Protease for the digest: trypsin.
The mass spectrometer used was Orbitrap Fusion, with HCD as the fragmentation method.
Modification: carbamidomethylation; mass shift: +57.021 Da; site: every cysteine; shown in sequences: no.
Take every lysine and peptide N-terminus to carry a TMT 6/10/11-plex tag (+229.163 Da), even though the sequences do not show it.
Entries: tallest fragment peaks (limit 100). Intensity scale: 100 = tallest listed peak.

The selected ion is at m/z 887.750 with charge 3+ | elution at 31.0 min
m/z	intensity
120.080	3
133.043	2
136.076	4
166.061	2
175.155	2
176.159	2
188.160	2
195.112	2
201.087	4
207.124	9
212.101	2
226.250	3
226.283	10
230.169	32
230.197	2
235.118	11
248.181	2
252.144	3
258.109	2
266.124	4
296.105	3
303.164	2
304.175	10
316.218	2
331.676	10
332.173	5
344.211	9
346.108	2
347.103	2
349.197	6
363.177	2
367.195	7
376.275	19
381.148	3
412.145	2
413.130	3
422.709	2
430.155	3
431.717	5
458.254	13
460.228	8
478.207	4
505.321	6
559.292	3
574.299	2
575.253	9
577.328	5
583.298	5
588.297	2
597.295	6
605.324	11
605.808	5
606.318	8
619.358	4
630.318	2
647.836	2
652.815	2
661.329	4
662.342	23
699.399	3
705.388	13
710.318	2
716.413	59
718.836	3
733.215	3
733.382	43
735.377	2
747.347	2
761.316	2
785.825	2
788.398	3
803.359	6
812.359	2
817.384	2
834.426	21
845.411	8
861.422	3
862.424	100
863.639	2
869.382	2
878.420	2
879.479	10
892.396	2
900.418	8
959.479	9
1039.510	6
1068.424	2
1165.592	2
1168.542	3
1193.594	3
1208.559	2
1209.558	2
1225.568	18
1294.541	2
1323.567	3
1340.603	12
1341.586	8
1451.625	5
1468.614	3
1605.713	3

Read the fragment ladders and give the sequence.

In neutral form, the 3+ precursor at m/z 887.750 has a mass of 2660.228 Da.

y series | from C-terminus | start H2O + H+ (19.018):
y1 376.275: +357.257 = K(+229.16)
y2 505.321: +129.046 = E
y3 619.358: +114.037 = N
y4 716.413: +97.055 = P
y5 879.479: +163.066 = Y
y6 1039.510: +160.031 = C(+57.02)
y7 1168.542: +129.032 = E
y8 1225.568: +57.026 = G
y9 1340.603: +115.035 = tentatively D
y11 1605.713: +265.110 = a gap (could be H + Q, in either order)
What remains between the final y ion and the whole peptide (MH+)? 1055.52 = unidentified residues

Stepping through the b ions from the N-terminus, beginning from a proton (1.007):
b1 344.211: +343.204 = N with the terminal +229.16
b2 458.254: +114.043 = N
b3 605.324: +147.070 = F
b4 662.342: +57.018 = G
b5 733.382: +71.040 = A
b6 862.424: +129.042 = E
b7 959.479: +97.055 = P
b9 1193.594: +234.115 = a gap (could be A + Y, or F + S, or H + P, in either order)

The complement of y 1605.713 lies 97.05 from b 959.479: P
The complement of y 1605.713 lies 137.06 from b 1193.594: H
The complement of y 1340.603 lies 128.05 from b 1193.594: Q

Together the steps give NNFGAEPPHQ{115.035}GECYPNEK, with each open stretch written as its mass.

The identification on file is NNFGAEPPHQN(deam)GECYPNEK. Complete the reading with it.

The gap of 115.035 is N(deam), calculated 115.027.
The peptide's calculated mass is 2660.233 Da.

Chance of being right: 0.99
Fragment annotation:
ion	m/z
imm F	120.080
imm C(cam)	133.043
imm Y	136.076
internal PP	195.112
internal AE	201.087
internal PH-CO	207.124
internal PN	212.101
whole tag	230.169
internal PH	235.118
internal GAE	258.109
internal HQ	266.124
a1+	316.218
internal PPH	332.173
b1+	344.211
internal GEC	347.103
internal PHQ	363.177
y1+	376.275
internal QN(deam)GE	430.155
b2+	458.254
internal PPHQ	460.228
internal PHQN(deam)	478.207
y2+	505.321
internal PPHQN(deam)	575.253
a3+	577.328
b3-NH3+	588.297
b9++	597.295
b3+	605.324
y3+	619.358
b10-NH3++	652.815
b10++	661.329
b4+	662.342
y4-NH3+	699.399
a5+	705.388
b11-NH3++	710.318
y4+	716.413
b11++	718.836
b5+	733.382
b12++	747.347
y11++	803.359
a6+	834.426
b6-NH3+	845.411
b6+	862.424
y5+	879.479
y13++	900.418
b7+	959.479
y6+	1039.510
a9+	1165.592
y7+	1168.542
b9+	1193.594
y8-NH3+	1208.559
y8-NH3+ isotope	1209.558
y8+	1225.568
y9-NH3+	1323.567
y9+	1340.603
y10-NH3+	1451.625
y11+	1605.713